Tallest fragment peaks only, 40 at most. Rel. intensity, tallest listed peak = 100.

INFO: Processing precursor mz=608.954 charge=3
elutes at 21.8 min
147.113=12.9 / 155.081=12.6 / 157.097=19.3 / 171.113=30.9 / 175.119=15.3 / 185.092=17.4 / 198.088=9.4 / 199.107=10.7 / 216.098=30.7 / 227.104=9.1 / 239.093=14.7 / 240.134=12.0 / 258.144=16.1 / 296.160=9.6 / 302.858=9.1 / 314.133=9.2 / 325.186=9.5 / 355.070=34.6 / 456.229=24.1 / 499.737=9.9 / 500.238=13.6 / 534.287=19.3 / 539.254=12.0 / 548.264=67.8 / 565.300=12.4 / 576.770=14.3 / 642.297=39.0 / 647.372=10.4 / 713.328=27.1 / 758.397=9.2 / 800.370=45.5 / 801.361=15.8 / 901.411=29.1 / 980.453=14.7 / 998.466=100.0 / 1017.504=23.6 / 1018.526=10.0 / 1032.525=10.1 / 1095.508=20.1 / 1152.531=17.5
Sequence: GLSQEGTGPPTSAGEGHSR
Certainty: 99%
Other candidates: n/a
Monoisotopic mass: 1823.8398 Da
Intensity explained: 69%
Bond coverage: 11 of 18
Protein: E3 ubiquitin-protein ligase RNF213 (RNF213, Q63HN8)
Observed mass: 1823.840 Da
Residues the ladder does not order: G1-L2, Q4-T7, G14-E15, G16-S18
Annotation: {"155.08": "int(GP)", "171.11": "b(2)", "175.12": "y(1)", "198.09": "int(SQ-H2O)", "199.11": "int(PT)", "216.10": "int(SQ)", "240.13": "b(3)-H2O", "258.14": "b(3)", "296.16": "int(PPT)", "456.23": "y(4)", "499.74": "y(10)^2", "539.25": "y(11)-H2O^2", "548.26": "y(11)^2", "576.77": "y(12)^2", "642.30": "y(6)", "713.33": "y(7)", "800.37": "y(8)", "901.41": "y(9)", "980.45": "y(10)-H2O", "998.47": "y(10)", "1095.51": "y(11)", "1152.53": "y(12)"}
Probably mixed in: SPEQQLSATQK, charge 2, m/z 608.81; its peaks: y(1) 147.11, b(2) 185.09, b(3) 314.13, y(5) 534.29, y(6) 647.37, y(9) 1032.53

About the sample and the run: Material from Homo sapiens was analysed. Sample details: strain: A549; material: cells; extract: streptavidin pull-down of biotinylated proteins. Proteins were cut into peptides with trypsin. Fragmentation by HCD; spectra measured on Q Exactive HF.